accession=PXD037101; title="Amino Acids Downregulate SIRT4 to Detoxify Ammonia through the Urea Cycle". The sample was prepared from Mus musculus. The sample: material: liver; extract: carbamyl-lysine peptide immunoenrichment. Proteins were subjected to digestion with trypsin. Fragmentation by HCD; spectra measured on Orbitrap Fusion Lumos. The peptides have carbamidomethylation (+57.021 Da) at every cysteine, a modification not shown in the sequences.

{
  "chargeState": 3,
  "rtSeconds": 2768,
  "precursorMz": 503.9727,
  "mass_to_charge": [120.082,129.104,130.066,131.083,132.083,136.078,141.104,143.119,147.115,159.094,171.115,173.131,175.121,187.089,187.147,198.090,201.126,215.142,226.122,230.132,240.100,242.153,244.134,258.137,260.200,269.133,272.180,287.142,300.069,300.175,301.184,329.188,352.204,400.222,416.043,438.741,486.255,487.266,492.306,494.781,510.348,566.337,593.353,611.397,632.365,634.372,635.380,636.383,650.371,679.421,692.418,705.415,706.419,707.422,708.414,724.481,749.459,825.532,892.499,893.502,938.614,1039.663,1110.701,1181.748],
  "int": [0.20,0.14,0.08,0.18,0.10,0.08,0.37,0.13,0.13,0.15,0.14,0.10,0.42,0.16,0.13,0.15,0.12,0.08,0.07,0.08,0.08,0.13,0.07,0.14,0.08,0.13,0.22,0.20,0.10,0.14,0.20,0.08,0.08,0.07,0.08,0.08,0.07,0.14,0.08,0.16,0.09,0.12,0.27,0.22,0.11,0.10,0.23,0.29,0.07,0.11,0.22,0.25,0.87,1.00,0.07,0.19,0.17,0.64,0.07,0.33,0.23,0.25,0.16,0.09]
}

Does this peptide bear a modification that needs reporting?
Negative.

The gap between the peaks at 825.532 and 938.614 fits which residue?
Observed difference: 113.082. Matching residue: leucine or isoleucine (L/I). Residue mass: 113.084.

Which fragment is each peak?
147.115: y1 +K
260.200: y2 +L
187.147: y3++ +L
510.348: y4 +H
611.397: y5 +T
724.481: y6 +I
825.532: y7 +T
938.614: y8 +I
1039.663: y9 +T
1110.701: y10 +A
1181.748: y11 +A
329.188: b4
400.222: b5 +A
129.104: y1-H2O
198.090: b3-H2O
131.083: a2
226.122: AAT-H2O internal
242.153: GLA internal
244.134: AAT internal
352.204: ITH internal

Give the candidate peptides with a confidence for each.
* ASGLAATITITHLLK (confidence 0.99)

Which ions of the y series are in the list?
y1, y2, y3, y4, y5, y6, y7, y8, y9, y10 and y11.